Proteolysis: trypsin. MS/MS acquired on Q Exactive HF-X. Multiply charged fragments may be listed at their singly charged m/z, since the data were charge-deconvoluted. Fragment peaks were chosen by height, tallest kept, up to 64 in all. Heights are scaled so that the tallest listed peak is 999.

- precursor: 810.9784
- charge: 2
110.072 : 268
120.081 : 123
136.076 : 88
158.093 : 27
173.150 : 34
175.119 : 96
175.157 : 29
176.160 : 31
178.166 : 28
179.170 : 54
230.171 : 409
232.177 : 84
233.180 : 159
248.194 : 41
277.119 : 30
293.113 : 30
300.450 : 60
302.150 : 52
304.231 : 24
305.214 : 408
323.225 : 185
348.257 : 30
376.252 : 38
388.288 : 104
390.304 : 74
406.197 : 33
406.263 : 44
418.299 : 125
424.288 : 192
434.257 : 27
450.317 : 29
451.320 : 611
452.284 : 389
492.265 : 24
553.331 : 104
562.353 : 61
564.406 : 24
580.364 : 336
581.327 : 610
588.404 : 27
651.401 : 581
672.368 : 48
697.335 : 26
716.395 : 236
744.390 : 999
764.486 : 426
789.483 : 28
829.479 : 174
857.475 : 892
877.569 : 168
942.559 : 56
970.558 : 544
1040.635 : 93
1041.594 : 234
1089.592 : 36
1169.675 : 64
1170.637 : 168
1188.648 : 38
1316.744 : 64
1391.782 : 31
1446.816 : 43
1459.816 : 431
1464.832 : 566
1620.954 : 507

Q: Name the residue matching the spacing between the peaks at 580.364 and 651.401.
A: The gap amounts to 71.037; the matching residue is alanine (A) at residue mass 71.037.

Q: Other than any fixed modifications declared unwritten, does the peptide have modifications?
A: Yes, the following: a TMTpro tag on the N-terminus and a TMTpro tag on K8.

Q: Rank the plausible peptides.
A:
- (+304.21)-FEYIIAEK(+304.21): almost certain, 99%

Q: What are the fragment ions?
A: {"immonium F": 120.081, "immonium Y": 136.076, "int EY": 293.113, "whole tag": 305.214, "int EYI": 406.197, "a1": 424.288, "y1": 451.320, "b1": 452.284, "a2": 553.331, "y2-H2O": 562.353, "y2": 580.364, "b2": 581.327, "y3": 651.401, "a3": 716.395, "b3": 744.390, "y4": 764.486, "a4": 829.479, "b4": 857.475, "y5": 877.569, "a5": 942.559, "b5": 970.558, "y6": 1040.635, "b6": 1041.594, "y7": 1169.675, "b7": 1170.637, "precursor": 1620.954}

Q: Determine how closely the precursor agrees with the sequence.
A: m/z (calc) = 810.9783; error = +0.2 ppm.